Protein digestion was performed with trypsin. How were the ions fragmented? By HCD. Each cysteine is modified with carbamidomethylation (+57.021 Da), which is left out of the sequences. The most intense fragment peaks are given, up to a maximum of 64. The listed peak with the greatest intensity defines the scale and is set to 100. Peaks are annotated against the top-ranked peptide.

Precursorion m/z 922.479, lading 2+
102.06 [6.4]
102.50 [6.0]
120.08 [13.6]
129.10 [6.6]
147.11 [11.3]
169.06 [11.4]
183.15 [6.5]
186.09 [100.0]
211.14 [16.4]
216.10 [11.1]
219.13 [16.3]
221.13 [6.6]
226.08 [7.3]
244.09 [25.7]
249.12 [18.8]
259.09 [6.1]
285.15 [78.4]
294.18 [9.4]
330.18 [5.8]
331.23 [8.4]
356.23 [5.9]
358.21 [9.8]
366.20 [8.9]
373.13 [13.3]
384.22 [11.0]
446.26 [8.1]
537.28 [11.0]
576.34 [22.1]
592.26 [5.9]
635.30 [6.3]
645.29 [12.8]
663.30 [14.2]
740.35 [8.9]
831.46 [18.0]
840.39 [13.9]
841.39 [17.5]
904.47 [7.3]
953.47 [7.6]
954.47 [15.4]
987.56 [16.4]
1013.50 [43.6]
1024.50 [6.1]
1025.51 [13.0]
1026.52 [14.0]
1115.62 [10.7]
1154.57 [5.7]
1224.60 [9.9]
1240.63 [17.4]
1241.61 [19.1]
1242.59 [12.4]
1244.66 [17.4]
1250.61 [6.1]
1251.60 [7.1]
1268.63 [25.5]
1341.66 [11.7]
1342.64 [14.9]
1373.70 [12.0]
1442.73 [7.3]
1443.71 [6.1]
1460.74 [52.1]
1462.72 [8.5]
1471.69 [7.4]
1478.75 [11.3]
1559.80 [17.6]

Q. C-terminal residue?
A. Residue: valine (V).

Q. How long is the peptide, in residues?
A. The peptide is 17 residues long.

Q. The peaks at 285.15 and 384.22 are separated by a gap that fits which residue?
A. Gap 99.07: valine (V), residue mass 99.07.

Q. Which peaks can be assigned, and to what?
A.
y_2 +TV	219.13
y_3 +F	366.20
y_5 +PL	576.34
y_8 +PGT	831.46
y_9 +R	987.56
y_10 +Q	1115.62
y_11 +E	1244.66
y_12 +E	1373.70
y_13 +S	1460.74
y_14 +V	1559.80
b_2 +GQ	186.09
b_3 +V	285.15
b_4 +V	384.22
b_9	1013.50
b_12 +PGT	1268.63
b_14 +PL	1478.75
y_13-H2O	1442.73
y_13-NH3	1443.71
b_2-NH3	169.06
b_12-H2O	1250.61
b_12-NH3	1251.60
a_4	356.23
a_12	1240.63
PL-CO internal	183.15
PL internal	211.14
FT-CO internal	221.13
FT internal	249.12
EE internal	259.09
PLF internal	358.21
Imm-E	102.06
Imm-F	120.08

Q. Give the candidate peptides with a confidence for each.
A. GQVVSEEQRPGTPLFTV
Match probability: 99%

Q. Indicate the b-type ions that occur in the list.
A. b2, b3, b4, b9, b12 and b14.

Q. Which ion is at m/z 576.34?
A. The m/z 576.34 peak is y_5, meaning the last 5 residues (PLFTV), charge 1+.

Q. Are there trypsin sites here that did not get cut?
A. No site was missed.

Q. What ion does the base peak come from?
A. m/z 186.09, ion b_2, the first 2 residues (GQ), charge 1+.